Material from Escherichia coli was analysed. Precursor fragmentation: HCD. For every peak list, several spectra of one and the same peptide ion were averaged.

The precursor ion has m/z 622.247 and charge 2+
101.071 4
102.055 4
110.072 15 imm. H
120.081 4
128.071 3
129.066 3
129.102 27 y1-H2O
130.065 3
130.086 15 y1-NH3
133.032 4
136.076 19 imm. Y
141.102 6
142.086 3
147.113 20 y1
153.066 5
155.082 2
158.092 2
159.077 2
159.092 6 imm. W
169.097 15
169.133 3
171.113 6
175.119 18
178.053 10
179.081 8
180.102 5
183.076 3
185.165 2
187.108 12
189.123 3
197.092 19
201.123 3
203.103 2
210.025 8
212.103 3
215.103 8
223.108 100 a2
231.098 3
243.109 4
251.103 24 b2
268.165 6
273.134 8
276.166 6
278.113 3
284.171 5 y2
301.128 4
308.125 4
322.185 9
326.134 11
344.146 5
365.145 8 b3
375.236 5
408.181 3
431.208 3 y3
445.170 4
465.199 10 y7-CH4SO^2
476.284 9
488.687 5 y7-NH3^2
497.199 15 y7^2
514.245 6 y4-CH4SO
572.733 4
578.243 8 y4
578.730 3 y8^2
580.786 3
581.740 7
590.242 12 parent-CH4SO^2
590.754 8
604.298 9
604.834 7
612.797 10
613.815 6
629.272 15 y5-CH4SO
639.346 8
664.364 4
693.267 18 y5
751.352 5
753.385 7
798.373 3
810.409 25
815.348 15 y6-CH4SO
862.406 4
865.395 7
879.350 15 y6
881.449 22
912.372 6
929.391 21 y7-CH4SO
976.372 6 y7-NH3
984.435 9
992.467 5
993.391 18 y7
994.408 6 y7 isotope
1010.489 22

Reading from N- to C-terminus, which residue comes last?
That is lysine (K).

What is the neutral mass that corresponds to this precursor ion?
Subtract 1.00728 from the m/z and multiply the result by 2: 1242.479 Da.

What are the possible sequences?
SYNWDM(+15.99)M(+15.99)HK [0.99]

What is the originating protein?
Ribonucleotide monophosphatase NagD (nagD, P0AF24), residues 121 to 129.